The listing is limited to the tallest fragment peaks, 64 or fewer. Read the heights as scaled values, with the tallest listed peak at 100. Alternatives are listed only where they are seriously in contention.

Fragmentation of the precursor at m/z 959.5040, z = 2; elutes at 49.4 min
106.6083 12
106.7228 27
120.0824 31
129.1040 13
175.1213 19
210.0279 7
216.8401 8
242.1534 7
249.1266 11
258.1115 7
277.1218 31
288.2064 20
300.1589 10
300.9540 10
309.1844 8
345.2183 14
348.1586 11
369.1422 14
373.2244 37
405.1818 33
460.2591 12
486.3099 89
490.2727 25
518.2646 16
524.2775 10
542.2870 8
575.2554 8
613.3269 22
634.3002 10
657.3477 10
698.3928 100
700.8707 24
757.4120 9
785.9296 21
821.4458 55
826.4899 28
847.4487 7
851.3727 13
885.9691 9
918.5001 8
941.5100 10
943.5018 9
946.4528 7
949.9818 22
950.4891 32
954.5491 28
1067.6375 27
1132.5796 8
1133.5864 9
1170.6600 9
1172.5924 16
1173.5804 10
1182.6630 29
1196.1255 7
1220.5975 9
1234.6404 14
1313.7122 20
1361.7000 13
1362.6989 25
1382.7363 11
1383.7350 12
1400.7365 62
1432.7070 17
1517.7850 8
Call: FEAGISMDIQKPDLPTR
Reliability: secure, 99%
Modifications: none
Monoisotopic mass: 1916.9666 Da
Error: +14.0 ppm
Intensity explained: 68%
Precursor neutral mass: 1916.993 Da
Stretches of unproven order: P12-D13, P15-T16
Interpreted peaks: 175.1213 is y1, 373.2244 is y3, 486.3099 is y4, 698.3928 is y6, 826.4899 is y7, 954.5491 is y8, 1067.6375 is y9, 1182.6630 is y10, 1313.7122 is y11, 1400.7365 is y12, 700.8707 is y12++, 757.4120 is y13++, 785.9296 is y14++, 821.4458 is y15++, 885.9691 is y16++, 277.1218 is b2, 348.1586 is b3, 405.1818 is b4, 518.2646 is b5, 851.3727 is b8, 1432.7070 is b13, 1382.7363 is y12-H2O, 946.4528 is b9-H2O, 249.1266 is a2, 490.2727 is a5, 950.4891 is precursor-H2O++, 242.1534 is internal-IQ, 258.1115 is internal-EAG, 524.2775 is internal-PDLPT, 120.0824 is immonium F, 1383.7350 is y12-H2O iso1

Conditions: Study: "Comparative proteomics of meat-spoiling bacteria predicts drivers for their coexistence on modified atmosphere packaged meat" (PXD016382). Conditions of this sample: material: bacterial cells; medium: meat simulation medium; time: exponential growth phase. Digest: trypsin. Tandem mass spectra were obtained on Q Exactive HF-X by means of HCD fragmentation.